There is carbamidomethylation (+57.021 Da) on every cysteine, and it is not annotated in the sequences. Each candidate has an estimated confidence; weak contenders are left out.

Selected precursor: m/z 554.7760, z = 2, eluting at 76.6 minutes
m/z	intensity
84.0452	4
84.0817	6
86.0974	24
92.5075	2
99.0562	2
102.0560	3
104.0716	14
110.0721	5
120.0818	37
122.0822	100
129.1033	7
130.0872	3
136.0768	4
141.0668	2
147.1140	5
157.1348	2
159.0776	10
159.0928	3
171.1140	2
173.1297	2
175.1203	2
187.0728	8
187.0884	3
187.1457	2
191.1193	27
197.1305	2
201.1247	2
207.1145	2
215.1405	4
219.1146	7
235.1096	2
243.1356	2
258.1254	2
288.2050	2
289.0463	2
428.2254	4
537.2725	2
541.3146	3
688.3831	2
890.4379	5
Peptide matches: {"AFSDFLGSHK": "90%"}
Bond coverage: 5 of 9
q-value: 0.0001
Observed mass: 1107.537 Da
Stretches of unproven order: A1-F2, S3-D4, G7-H9
Ions assigned: Imm-K-NH3 = 84.0817, Imm-L/I = 86.0974, Imm-H = 110.0721, Imm-F = 120.0818, y1-H2O+ = 129.1033, y1-NH3+ = 130.0872, y1+ = 147.1140, a2+ = 191.1193, b2+ = 219.1146, y4+ = 428.2254, y5+ = 541.3146, y6+ = 688.3831, y8+ = 890.4379

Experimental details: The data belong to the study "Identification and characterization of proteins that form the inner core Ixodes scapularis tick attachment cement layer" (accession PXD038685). Species listed for the study: Ixodes scapularis and Oryctolagus cuniculus. Recorded for this sample: extract: urea protein extract, trypsin digest. The peptides result from digestion with trypsin. Instrument | Q Exactive HF.